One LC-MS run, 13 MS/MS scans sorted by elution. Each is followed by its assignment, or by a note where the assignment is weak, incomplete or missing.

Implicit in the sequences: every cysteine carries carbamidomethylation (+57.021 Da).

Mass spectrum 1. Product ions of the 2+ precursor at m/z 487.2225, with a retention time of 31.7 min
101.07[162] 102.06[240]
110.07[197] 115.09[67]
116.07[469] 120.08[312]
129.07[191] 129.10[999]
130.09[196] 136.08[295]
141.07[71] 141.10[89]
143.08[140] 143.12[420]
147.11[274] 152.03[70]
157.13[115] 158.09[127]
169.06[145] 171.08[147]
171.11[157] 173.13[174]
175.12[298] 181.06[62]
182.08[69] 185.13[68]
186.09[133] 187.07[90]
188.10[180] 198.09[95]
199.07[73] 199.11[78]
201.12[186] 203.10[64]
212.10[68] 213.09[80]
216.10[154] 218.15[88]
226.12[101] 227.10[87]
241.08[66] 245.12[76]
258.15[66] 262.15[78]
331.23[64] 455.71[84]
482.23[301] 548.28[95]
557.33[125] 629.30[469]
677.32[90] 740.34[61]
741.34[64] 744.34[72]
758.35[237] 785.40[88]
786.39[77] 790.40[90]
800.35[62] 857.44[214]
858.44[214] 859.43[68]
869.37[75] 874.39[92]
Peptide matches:
- NTEFGYSR, 99%
PTMs: none; Theoretical neutral mass: 972.4301 Da
Fragment ions:
y1 175.12
y2 262.15
y4 482.23
y5 629.30
y6 758.35
b2 216.10
y1-NH3 158.09
y2-NH3 245.12
y6-H2O 740.34
b2-H2O 198.09
b2-NH3 199.07
a2 188.10
imm E 102.06
imm F 120.08
imm Y 136.08

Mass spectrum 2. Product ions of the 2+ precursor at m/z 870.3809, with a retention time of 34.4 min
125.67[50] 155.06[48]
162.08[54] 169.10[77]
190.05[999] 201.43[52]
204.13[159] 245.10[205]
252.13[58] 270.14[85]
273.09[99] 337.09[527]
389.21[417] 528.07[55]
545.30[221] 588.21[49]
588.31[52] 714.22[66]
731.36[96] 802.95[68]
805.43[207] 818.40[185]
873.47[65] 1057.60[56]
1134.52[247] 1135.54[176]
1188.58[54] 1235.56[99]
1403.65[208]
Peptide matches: no peptide assigned

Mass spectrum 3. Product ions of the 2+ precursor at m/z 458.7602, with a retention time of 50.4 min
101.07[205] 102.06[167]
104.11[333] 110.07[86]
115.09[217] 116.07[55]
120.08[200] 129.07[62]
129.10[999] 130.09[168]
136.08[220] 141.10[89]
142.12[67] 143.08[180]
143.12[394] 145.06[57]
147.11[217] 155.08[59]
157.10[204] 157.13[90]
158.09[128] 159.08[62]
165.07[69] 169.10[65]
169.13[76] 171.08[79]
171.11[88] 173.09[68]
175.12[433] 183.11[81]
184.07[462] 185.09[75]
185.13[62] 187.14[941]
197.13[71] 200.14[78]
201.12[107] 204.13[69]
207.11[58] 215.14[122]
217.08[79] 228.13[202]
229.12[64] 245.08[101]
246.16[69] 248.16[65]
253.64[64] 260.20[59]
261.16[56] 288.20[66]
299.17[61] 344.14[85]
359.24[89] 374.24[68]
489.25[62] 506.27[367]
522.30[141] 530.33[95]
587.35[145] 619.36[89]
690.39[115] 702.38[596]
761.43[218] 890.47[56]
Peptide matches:
- TIDEVIAR, 85%
PTMs: none; Theoretical neutral mass: 915.5025 Da
Fragment ions:
y1 175.12
y2 246.16
y3 359.24
y5 587.35
y6 702.38
b2 215.14
y1-NH3 158.09
b2-H2O 197.13
a2 187.14
internal DEV 344.14
imm E 102.06

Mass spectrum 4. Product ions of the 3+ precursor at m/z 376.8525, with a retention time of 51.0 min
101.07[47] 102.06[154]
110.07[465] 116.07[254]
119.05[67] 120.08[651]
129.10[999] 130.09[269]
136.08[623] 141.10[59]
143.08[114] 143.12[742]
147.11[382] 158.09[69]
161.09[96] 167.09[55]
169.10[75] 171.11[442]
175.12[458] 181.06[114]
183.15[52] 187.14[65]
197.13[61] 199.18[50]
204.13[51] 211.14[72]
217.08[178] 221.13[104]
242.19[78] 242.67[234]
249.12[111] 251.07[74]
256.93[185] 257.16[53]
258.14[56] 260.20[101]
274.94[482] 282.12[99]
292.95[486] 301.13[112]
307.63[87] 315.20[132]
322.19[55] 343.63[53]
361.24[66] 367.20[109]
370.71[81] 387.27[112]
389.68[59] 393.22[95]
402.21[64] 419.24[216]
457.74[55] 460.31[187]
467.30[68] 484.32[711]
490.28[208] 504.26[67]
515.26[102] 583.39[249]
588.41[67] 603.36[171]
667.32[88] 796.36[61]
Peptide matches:
- DESGHLAPFR, 98%
PTMs: none; Theoretical neutral mass: 1127.5360 Da
Fragment ions:
y1 175.12
y2 322.19
y3 419.24
y4 490.28
y5 603.36
y6 2+ 370.71
y1-NH3 158.09
y3-NH3 402.21
a2 217.08
internal SGH 282.12
imm E 102.06
imm H 110.07
imm F 120.08

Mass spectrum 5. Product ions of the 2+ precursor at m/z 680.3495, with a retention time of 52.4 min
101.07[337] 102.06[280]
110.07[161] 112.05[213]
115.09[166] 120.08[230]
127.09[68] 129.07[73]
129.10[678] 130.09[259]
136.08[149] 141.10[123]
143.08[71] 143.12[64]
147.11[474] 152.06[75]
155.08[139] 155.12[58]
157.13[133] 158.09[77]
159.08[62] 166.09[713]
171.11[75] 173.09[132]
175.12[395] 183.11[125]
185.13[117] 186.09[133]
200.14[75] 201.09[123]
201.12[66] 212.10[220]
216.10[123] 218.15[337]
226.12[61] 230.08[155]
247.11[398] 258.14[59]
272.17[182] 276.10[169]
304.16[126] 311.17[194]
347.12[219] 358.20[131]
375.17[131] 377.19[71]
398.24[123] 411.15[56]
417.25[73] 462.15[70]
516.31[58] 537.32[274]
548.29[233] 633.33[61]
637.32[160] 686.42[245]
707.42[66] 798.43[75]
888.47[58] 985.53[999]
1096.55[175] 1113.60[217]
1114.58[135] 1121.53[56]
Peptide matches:
- VM(ox)QPSDAVVIER, 99%
PTMs: oxidation on M2; Theoretical neutral mass: 1358.6864 Da
Fragment ions:
y1 175.12
y2 304.16
y3 417.25
y4 516.31
y6 686.42
y8 888.47
y9 985.53
y10 1113.60
b2 247.11
b3 375.17
y1-NH3 158.09
y10-NH3 1096.55
y10-H2O 2+ 548.29
b2-CH4SO 183.11
b3-CH4SO 311.17
imm Q 101.07
imm E 102.06

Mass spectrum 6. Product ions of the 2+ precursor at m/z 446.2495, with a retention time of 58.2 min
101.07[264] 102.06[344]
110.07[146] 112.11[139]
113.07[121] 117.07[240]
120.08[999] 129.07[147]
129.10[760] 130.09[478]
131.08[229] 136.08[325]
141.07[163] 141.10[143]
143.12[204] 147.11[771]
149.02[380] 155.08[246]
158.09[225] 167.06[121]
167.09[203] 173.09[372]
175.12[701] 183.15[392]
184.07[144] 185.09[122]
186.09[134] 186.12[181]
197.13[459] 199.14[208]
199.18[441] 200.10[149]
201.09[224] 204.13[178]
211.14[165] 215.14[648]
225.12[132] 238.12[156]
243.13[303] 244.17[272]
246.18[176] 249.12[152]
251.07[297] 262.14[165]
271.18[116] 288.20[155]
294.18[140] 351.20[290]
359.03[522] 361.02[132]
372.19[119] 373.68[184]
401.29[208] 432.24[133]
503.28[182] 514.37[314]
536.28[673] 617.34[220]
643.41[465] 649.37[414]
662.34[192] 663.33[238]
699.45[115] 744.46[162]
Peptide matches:
- ELLGQGFK, 85%
PTMs: none; Theoretical neutral mass: 890.4862 Da
Fragment ions:
y1 147.11
y2 294.18
y3 351.20
y5 536.28
y6 649.37
b2 243.13
y1-H2O 129.10
y1-NH3 130.09
b2-H2O 225.12
a1 102.06
a2 215.14
imm Q 101.07
imm F 120.08

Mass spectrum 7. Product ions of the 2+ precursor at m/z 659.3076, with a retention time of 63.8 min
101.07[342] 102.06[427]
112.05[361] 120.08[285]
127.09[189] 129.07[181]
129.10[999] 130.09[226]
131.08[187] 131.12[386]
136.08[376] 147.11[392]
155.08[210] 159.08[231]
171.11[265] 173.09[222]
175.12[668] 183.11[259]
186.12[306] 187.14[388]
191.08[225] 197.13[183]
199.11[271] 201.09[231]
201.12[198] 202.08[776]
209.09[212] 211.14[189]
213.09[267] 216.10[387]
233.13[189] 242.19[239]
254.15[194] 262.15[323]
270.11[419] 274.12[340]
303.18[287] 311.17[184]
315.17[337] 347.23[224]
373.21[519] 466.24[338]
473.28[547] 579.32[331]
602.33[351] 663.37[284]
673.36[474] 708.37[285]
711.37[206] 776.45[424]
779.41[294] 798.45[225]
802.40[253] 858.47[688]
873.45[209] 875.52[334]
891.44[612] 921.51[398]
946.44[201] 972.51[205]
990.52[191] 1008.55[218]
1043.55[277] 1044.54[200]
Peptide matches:
- (pyro)-QSAGPDAEIYQR, 90%
PTMs: cyclisation to pyroglutamate on the N-terminus; Theoretical neutral mass: 1316.5997 Da
Fragment ions:
y1 175.12
y2 303.18
y3 466.24
y4 579.32
y5 708.37
y6 779.41
b3 270.11
imm Q 101.07
imm E 102.06
imm Y 136.08

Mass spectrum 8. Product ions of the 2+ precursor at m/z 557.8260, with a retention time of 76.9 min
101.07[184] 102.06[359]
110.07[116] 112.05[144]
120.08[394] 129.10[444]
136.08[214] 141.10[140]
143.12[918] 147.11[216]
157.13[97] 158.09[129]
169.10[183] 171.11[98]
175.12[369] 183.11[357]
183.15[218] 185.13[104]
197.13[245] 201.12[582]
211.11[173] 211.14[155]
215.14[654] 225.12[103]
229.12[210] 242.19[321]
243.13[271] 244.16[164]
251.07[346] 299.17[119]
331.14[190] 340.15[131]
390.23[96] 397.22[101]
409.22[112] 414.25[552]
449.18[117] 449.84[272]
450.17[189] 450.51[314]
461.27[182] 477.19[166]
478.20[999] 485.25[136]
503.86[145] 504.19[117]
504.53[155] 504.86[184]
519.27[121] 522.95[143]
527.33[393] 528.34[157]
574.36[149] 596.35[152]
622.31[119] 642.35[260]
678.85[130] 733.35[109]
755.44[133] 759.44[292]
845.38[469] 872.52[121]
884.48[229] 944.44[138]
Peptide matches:
- ELLGQLAATAK, 99%
PTMs: none; Theoretical neutral mass: 1113.6394 Da
Fragment ions:
y1 147.11
y4 390.23
y5 461.27
y6 574.36
y8 759.44
y9 872.52
b2 243.13
y1-H2O 129.10
y2-NH3 201.12
b2-H2O 225.12
a1 102.06
a2 215.14
imm Q 101.07

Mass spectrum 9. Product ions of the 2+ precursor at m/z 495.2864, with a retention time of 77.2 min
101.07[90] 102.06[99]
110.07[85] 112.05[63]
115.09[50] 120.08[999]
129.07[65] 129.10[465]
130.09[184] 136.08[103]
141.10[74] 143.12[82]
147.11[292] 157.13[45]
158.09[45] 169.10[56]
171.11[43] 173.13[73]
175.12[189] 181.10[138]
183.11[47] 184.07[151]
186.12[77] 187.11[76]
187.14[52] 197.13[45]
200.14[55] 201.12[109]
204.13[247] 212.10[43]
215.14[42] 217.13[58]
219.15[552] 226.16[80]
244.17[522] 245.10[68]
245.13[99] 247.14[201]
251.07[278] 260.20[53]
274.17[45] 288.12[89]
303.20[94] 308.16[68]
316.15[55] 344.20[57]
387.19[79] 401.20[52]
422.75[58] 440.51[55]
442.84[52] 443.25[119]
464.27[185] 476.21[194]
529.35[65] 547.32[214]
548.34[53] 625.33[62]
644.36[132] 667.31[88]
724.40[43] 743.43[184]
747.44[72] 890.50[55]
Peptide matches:
- VFVTDALPK, 99%
PTMs: none; Theoretical neutral mass: 988.5593 Da
Fragment ions:
y1 147.11
y2 244.17
y6 644.36
y7 743.43
y8 890.50
b2 247.14
y1-H2O 129.10
y1-NH3 130.09
y2-H2O 226.16
a2 219.15
internal TDA 288.12
internal VTDA 387.19
internal TDAL 401.20
imm F 120.08

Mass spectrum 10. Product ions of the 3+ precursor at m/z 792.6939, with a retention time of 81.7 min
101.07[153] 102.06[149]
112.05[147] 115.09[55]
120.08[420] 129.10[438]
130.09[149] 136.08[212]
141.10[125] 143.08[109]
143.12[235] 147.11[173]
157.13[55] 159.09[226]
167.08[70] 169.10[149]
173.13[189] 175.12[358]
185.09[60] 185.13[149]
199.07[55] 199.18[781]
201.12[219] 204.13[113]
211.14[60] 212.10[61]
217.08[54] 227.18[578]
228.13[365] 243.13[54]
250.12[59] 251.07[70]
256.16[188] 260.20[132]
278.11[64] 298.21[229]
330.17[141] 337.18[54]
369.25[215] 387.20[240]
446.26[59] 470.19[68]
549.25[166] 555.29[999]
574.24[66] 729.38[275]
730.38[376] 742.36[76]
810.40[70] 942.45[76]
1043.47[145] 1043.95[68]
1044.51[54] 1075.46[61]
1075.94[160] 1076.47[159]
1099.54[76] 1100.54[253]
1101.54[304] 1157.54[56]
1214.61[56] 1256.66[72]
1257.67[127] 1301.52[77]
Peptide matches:
- IIEDSEIM(ox)KEDDSNWPAPDR, 75%
Fragment ions:
y1 175.12
y3 387.20
y5 555.29
y8 942.45
y11 1301.52
y18 2+ 1075.46
b2 227.18
b18 2+ 1043.95
a2 199.18
internal SEI 330.17
imm E 102.06
imm W 159.09

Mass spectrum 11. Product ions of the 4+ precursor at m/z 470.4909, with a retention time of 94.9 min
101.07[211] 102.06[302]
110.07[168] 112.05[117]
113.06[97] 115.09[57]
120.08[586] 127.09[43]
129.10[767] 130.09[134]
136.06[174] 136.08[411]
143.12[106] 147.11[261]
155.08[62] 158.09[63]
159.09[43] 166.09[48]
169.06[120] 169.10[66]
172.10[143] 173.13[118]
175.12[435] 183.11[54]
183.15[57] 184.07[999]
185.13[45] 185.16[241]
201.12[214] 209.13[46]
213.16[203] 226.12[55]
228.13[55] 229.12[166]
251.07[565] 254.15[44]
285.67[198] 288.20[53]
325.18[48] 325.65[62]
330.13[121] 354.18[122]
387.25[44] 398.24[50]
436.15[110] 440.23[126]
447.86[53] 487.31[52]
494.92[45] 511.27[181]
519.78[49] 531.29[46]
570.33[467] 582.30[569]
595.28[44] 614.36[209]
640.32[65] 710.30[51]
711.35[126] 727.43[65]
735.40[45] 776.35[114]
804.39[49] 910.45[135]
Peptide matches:
- QGGGVVDDIKGAAAEAQHR, 90%
PTMs: none; Theoretical neutral mass: 1877.9344 Da
Fragment ions:
y1 175.12
y3 440.23
y4 511.27
y5 640.32
y6 711.35
y9 910.45
y10 2+ 519.78
b2-NH3 169.06
b7-H2O 595.28
a1 101.07
a2 158.09
imm E 102.06
imm H 110.07

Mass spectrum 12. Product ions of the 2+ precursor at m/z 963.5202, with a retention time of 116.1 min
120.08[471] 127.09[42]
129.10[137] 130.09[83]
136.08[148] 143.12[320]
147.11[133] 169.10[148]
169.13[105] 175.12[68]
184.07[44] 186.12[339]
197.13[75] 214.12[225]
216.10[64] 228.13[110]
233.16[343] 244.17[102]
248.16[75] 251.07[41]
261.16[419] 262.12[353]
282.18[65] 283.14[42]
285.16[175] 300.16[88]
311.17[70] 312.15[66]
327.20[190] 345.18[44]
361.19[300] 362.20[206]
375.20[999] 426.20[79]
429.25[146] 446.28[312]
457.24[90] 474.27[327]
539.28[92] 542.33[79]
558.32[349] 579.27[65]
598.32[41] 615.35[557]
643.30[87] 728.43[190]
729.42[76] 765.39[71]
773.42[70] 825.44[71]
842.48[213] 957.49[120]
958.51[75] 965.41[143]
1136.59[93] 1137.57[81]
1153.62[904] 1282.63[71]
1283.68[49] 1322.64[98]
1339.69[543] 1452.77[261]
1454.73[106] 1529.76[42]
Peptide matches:
- IFNVLGEPVDNLGPVNTK, 99%
PTMs: none; Theoretical neutral mass: 1925.0258 Da
Fragment ions:
y1 147.11
y2 248.16
y3 362.20
y5 558.32
y6 615.35
y7 728.43
y8 842.48
y9 957.49
y11 1153.62
y13 1339.69
y14 1452.77
b2 261.16
b3 375.20
b4 474.27
b7 773.42
y1-H2O 129.10
y1-NH3 130.09
y3-NH3 345.18
y6-NH3 598.32
y8-NH3 825.44
y11-NH3 1136.59
y13-NH3 1322.64
b4-NH3 457.24
a2 233.16
a4 446.28
internal PV-CO 169.13
internal NV-CO 186.12
internal PV 197.13
internal NV 214.12
internal NT 216.10
internal NL 228.13
internal FN 262.12
internal NLG 285.16
internal LGE 300.16
internal PVN 311.17
internal PVD 312.15
internal NVL 327.20
internal FNV 361.19
internal PVDN 426.20
internal PVDNL 539.28
imm F 120.08

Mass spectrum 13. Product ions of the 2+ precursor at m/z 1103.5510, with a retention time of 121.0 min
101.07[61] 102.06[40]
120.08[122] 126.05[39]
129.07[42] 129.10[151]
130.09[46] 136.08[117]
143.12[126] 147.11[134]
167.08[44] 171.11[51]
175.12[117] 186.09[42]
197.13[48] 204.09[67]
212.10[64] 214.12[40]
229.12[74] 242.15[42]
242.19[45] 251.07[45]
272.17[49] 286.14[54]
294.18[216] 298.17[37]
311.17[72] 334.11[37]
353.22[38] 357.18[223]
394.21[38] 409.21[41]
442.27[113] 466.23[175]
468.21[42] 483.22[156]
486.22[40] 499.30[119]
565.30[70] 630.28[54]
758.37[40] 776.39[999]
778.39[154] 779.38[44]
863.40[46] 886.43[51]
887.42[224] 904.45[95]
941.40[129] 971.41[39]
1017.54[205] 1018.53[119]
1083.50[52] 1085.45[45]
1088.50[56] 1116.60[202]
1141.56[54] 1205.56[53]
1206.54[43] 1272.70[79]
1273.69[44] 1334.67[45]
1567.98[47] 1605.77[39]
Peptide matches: unassigned
Seems to contain ions of: AGLDLEGM(ox)EGVVLQPNVGDFK (2+), giving b2 129.07, y1 147.11, b3 242.15, y2 294.18, b4 357.18, y3 409.21, y4 466.23, y5 565.30, y7 776.39, y8 904.45, y9 1017.54, b11 1088.50, y10 1116.60

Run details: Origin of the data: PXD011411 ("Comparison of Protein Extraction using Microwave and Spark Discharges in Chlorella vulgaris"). Sample from Chlorella vulgaris. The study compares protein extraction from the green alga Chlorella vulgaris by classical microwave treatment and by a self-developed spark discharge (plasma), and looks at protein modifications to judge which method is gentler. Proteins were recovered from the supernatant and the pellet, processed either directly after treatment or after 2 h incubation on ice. Pellets bead-homogenised in TRIS/NaCl/TCEP buffer with CHAPS rinse; acetone precipitation, TCEP reduction, iodoacetamide alkylation, trypsin digestion, C18 stage-tip desalting; nano-LC reversed-phase C18 245 min gradient on Q Exactive, DDA Top10 HCD, label-free. Sample details: material: whole cells; treatment: spark discharge; extract: pellet; time: directly processed. The digesting enzyme was trypsin. For these measurements the instrument was Q Exactive and fragmentation was done by HCD.